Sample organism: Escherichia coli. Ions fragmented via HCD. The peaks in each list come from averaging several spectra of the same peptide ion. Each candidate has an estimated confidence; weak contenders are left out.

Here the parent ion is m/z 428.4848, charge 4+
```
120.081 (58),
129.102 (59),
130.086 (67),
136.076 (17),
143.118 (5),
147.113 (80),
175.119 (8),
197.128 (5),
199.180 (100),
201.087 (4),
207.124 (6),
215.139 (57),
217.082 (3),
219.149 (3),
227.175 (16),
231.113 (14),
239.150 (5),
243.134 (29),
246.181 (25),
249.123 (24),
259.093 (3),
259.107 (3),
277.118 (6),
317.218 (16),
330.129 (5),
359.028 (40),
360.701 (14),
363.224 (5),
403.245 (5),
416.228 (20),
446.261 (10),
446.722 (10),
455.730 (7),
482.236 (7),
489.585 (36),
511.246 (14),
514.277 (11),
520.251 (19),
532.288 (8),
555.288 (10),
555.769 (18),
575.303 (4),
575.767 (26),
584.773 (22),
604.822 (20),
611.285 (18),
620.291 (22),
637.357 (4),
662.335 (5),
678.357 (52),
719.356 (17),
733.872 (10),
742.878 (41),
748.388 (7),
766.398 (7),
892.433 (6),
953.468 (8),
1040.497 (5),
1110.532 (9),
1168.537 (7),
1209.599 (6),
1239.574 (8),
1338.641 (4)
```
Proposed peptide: LIEFVRPHGSEEAVK (confidence 0.99)
Mods: none; Calculated mass: 1709.9101 Da; Bonds covered: 12 of 14
Peaks accounted for: 120.081: Imm-F | 129.102: y1-H2O | 130.086: y1-NH3 | 147.113: y1 | 199.180: a2 | 201.087: internal EA | 215.139: internal IE-CO | 217.082: internal SE | 227.175: b2 | 243.134: internal IE | 246.181: y2 | 249.123: internal EF-CO | 259.093: internal EE | 259.107: internal EF-H2O | 277.118: internal EF | 317.218: y3 | 330.129: internal EEA | 403.245: internal FVR | 446.261: y4 | 532.288: internal EFVR | 555.288: y10 2+ | 575.303: y5 | 604.822: y11 2+ | 662.335: y6 | 678.357: y12 2+ | 719.356: y7 | 733.872: y13-H2O 2+ | 742.878: y13 2+ | 953.468: y9